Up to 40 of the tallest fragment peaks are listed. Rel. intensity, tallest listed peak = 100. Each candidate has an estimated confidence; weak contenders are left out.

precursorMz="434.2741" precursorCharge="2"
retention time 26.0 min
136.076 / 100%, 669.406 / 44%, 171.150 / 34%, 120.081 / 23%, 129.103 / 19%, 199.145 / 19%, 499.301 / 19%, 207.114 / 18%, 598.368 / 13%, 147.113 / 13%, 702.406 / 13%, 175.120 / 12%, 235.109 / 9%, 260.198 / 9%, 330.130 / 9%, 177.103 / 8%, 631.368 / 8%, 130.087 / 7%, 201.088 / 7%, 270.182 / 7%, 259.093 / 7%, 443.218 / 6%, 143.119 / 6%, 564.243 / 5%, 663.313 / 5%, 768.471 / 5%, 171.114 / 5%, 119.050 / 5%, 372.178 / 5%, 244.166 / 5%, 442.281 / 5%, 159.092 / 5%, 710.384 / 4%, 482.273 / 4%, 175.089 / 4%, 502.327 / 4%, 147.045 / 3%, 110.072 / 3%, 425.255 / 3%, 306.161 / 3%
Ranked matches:
* VVAVGPGLR, 0.99
Mods: none | Theoretical neutral mass: 866.5338 Da | Intensity explained: 34% | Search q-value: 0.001
Peaks accounted for:
- a2, 171.15
- y1, 175.12
- b2, 199.15
- b3, 270.18
- y4-17, 425.26
- y4, 442.28
- y5-17, 482.27
- y5, 499.30
- y6, 598.37
- y7, 669.41
- y8, 768.47

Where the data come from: Protease: trypsin. Fragmentation used: HCD.